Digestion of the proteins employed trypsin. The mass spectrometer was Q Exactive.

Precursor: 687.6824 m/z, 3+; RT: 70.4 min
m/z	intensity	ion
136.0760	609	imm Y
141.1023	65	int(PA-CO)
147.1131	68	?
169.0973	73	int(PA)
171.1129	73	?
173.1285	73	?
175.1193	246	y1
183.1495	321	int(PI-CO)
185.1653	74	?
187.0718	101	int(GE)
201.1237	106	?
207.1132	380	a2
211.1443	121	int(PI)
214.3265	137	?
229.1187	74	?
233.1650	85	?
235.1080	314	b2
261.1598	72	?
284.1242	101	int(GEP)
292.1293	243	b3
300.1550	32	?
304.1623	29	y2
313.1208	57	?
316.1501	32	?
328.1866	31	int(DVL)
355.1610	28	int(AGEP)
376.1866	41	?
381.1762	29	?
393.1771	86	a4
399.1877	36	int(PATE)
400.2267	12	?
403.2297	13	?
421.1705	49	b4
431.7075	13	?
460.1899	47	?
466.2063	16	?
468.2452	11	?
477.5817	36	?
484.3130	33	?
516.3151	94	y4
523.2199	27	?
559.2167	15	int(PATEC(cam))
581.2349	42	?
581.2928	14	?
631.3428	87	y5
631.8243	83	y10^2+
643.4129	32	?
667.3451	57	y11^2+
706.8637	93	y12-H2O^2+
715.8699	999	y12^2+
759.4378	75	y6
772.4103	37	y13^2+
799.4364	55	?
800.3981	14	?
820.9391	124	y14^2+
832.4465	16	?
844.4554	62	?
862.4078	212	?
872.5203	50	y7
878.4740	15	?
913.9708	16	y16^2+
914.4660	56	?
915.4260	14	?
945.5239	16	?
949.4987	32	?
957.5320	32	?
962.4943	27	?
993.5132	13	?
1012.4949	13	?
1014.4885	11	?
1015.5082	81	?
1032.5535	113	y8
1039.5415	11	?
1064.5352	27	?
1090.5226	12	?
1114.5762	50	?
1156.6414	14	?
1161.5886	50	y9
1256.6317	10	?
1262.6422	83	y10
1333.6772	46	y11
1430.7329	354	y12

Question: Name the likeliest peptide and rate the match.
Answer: YAGEPIPATEC(cam)LKDVLER
How sure: 0.99